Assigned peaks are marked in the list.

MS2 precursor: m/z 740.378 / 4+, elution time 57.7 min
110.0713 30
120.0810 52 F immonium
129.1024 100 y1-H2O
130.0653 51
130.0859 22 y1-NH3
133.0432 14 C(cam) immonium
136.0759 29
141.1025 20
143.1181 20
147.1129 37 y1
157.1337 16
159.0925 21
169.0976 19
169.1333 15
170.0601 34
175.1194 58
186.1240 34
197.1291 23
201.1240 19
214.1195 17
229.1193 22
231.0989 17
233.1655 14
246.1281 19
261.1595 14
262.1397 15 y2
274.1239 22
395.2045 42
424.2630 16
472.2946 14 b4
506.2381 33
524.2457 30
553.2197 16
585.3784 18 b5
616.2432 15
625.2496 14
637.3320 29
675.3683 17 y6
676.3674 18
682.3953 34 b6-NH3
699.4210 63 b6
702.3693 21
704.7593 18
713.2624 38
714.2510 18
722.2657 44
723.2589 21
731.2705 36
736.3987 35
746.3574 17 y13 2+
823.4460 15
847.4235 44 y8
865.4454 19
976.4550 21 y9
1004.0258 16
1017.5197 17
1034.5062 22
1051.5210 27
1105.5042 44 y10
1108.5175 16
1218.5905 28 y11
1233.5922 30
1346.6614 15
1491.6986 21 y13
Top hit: KFPVLNPATEEQIC(+57.02)LIEEGDKADVDK (prob. 90%)
Modified residues: carbamidomethylation on C14
Explained intensity: 33%
Bonds covered: 11 of 25
Measured neutral mass: 2957.483 Da

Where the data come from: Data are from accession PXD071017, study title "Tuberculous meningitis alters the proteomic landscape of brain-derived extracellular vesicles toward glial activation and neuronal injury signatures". Species of origin: Oryctolagus cuniculus. Recorded for this sample: material: brain-derived extracellular vesicles. Digestion protease: trypsin. Measurements were performed with Orbitrap Exploris 240 as the instrument.